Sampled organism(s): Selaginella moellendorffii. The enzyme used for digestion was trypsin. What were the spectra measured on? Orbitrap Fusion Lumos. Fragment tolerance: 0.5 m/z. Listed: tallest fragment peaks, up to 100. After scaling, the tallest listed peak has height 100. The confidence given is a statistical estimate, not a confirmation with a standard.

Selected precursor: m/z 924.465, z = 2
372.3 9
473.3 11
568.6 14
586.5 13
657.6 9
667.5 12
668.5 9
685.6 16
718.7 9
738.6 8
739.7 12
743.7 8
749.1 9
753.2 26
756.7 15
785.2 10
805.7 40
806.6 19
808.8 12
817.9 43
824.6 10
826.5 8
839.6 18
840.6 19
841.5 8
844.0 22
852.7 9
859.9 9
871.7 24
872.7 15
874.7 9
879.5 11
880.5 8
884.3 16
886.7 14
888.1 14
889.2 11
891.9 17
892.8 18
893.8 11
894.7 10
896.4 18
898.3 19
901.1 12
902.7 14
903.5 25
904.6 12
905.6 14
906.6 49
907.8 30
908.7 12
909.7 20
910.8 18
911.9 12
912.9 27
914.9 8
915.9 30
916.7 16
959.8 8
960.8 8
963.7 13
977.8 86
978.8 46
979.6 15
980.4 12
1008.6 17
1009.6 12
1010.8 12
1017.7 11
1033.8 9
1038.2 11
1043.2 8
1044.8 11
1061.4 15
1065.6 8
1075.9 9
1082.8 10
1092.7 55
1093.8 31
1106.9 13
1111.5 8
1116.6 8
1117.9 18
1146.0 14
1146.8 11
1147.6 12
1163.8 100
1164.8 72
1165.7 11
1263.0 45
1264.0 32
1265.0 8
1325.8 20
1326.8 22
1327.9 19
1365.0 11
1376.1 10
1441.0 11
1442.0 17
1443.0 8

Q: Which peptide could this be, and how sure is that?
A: TLEELVADGDSSLENKK (99%)

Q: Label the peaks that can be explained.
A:
| m/z | ion |
|---|---|
| 473.3 | b4 |
| 568.6 | b5-H2O |
| 586.5 | b5 |
| 657.6 | a6 |
| 667.5 | b6-H2O |
| 685.6 | b6 |
| 718.7 | y6 |
| 738.6 | b7-H2O |
| 753.2 | y14^2 |
| 756.7 | b7 |
| 805.7 | y7 |
| 806.6 | y7 13C |
| 817.9 | y15^2 |
| 871.7 | b8 |
| 872.7 | b8 13C |
| 902.7 | y8-H2O |
| 915.9 | precursor-H2O^2 |
| 977.8 | y9 |
| 978.8 | y9 13C |
| 1092.7 | y10 |
| 1093.8 | y10 13C |
| 1163.8 | y11 |
| 1164.8 | y11 13C |
| 1263.0 | y12 |
| 1264.0 | y12 13C |
| 1376.1 | y13 |

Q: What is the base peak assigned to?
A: Ion y11 is the peak at m/z 1163.8: the last 11 residues (ADGDSSLENKK), charge 1+.